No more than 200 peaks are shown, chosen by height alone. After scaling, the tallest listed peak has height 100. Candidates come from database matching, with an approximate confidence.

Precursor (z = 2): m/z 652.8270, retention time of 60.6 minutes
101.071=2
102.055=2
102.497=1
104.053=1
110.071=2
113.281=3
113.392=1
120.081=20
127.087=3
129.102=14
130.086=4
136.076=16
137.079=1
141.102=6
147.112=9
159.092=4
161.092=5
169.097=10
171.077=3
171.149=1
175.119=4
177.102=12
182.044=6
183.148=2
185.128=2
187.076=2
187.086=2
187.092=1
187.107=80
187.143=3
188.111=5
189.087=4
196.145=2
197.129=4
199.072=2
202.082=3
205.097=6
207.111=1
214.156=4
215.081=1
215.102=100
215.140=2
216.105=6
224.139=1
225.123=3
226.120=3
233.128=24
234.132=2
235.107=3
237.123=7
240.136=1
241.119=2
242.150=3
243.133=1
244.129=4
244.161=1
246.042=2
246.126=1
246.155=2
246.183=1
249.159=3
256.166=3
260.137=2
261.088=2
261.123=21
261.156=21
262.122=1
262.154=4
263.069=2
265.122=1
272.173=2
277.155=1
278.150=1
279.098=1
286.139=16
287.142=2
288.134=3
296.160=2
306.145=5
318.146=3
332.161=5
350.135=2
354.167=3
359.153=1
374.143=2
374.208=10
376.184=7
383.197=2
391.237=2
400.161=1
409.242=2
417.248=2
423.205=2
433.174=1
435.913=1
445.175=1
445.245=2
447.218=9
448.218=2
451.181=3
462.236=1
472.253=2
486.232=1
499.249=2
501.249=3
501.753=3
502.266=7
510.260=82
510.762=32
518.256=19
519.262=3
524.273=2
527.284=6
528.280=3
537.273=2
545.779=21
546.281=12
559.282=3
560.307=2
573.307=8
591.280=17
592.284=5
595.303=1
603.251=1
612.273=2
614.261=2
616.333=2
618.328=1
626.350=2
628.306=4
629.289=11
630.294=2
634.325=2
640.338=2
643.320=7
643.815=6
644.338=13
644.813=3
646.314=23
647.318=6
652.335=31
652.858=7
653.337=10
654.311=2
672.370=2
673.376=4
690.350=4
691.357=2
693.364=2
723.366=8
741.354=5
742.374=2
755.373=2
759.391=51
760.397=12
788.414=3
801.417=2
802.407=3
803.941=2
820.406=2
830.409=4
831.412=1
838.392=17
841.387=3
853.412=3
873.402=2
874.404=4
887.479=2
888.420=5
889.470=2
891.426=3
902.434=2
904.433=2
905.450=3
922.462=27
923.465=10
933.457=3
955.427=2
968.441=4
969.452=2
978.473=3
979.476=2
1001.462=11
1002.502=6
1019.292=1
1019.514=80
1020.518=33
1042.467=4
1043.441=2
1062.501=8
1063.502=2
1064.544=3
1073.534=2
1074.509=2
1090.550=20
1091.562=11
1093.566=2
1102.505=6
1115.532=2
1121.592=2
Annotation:
147.112  y1 +K
261.156  y2 +N
376.184  y3 +D
447.218  y4 +A
518.256  y5 +A
646.314  y6 +Q
759.391  y7 +L
922.462  y8 +Y
1019.514  y9 +P
510.260  y9^2
1090.550  y10 +A
545.779  y10^2
215.102  b2 +DV
286.139  b3 +A
129.102  y1-18
130.086  y1-17
244.129  y2-17
359.153  y3-17
628.306  y6-18
629.289  y6-17
742.374  y7-17
1073.534  y10-17
187.107  a2
141.102  internal-AP-28
169.097  internal-AP
214.156  internal-LQ-28
233.128  internal-PY-28
242.150  internal-LQ
249.159  internal-YL-28
261.123  internal-PY
277.155  internal-YL
332.161  internal-APY
374.208  internal-PYL
445.245  internal-APYL
502.266  internal-PYLQ
644.338  internal-PYLQAA
101.071  imm(Q)
136.076  imm(Y)
137.079  imm(Y)+i
188.111  a2+i
216.105  b2+i
234.132  internal-PY-28+i
287.142  b3+i
448.218  y4+i
510.762  y9^2+i
519.262  y5+i
546.281  y10^2+i
630.294  y6-17+i
647.318  y6+i
760.397  y7+i
923.465  y8+i
1020.518  y9+i
1091.562  y10+i
Plausible peptides:
* DVAPYLQAADNK | very strong
Modifications: none; Chemical formula: C57H89N15O20; Monoisotopic mass: 1303.6408 Da; Error: -1.1 ppm; Share of listed intensity explained: 64%; Bonds covered: 10 of 11; Neutral mass: 1303.639 Da
Probable co-eluting peptide: GFTYDAGADYVK, charge 2, m/z 653.80; its peaks: b2 205.097, y2 246.183, b3 306.145, y3 409.242, y4 524.273, y7 723.366, y8 838.392, y9 1001.462, y10 1102.505

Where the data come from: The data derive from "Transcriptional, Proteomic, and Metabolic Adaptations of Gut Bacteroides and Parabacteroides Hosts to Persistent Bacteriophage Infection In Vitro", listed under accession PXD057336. Protein cleavage by trypsin. Tandem mass spectra were obtained on Orbitrap Exploris 480 by means of HCD fragmentation.